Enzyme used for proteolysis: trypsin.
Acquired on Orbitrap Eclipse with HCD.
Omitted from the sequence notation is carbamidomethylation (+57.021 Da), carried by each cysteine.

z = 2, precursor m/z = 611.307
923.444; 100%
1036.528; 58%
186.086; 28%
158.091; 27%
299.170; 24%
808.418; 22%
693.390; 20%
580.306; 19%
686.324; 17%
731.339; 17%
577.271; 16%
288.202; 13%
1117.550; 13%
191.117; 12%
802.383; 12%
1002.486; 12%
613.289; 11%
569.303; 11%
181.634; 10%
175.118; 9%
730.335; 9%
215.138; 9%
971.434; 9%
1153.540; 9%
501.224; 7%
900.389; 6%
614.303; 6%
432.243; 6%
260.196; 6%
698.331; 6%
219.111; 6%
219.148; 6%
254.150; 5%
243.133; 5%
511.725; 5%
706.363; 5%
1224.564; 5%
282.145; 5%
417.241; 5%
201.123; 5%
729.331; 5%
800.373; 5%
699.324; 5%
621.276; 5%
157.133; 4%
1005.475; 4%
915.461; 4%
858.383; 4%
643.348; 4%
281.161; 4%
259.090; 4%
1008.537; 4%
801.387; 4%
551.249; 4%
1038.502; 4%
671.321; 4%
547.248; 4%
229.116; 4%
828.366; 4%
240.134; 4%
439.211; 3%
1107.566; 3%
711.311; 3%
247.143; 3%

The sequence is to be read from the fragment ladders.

The precursor ion at m/z 611.307 carries charge 2+, so its neutral mass is 1220.599 Da.

The y ions, taken from the C-terminus, build up from water plus a proton (19.018):
y1 175.118: +156.100 = R
y2 288.202: +113.084 = L/I
y3 417.241: +129.039 = E
y4 580.306: +163.065 = Y
y5 693.390: +113.084 = L/I
y6 808.418: +115.028 = D
y7 923.444: +115.026 = D
y8 1036.528: +113.084 = L/I
y9 1107.566: +71.038 = A
The whole peptide (MH+) lies 114.04 above the last y ion, matching N

b ladder as read from the N-terminus, with a proton (1.007) as the base:
b2 186.086: +185.079 = possibly A + N, or G + Q (order not shown)
b3 299.170: +113.084 = L/I

The peptide NAIDDIYEIR is the match, with a theoretical mass of 1220.604 Da. Note that the steps do not separate L from I.

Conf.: firm
Peak annotations: 923.444 (y7), 1036.528 (y8), 186.086 (b2), 158.091 (a2), 299.170 (b3), 808.418 (y6), 693.390 (y5), 580.306 (y4), 288.202 (y2), 175.118 (y1), 215.138 (internal-EI-CO), 243.133 (internal-EI), 282.145 (b3-NH3), 417.241 (y3), 201.123 (internal-ID-CO), 281.161 (b3-H2O), 229.116 (internal-ID), 1107.566 (y9)